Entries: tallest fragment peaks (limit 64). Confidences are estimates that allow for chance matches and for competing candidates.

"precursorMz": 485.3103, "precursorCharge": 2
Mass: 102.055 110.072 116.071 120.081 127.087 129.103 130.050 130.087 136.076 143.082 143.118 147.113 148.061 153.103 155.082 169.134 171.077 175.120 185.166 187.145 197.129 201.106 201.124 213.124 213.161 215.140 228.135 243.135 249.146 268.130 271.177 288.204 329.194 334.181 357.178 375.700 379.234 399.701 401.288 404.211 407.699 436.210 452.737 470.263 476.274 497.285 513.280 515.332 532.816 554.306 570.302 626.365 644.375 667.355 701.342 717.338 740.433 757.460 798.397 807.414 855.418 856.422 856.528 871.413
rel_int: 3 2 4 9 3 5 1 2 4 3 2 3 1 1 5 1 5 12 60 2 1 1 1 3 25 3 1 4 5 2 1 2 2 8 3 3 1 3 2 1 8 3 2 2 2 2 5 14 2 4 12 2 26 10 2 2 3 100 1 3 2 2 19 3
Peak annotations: y(1) (175.120), a(2) (185.166), b(2) (213.161), y(2)-NH3 (271.177), y(2) (288.204), internal-LDAG (357.178), y(7)++ (379.234), y(3) (401.288), y(6)-H2O (626.365), y(6) (644.375), y(7)-NH3 (740.433), y(7) (757.460), y(8) (856.528)
Candidate: LVLDAGIIR
Certainty: 30%
Other possibilities: IVLIENLR, probability 30%; VLLENLLR, probability 25%
Measured neutral mass: 968.606 Da

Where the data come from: The peptides come from proteins digested with trypsin. Acquisition: HCD on Orbitrap Exploris 480.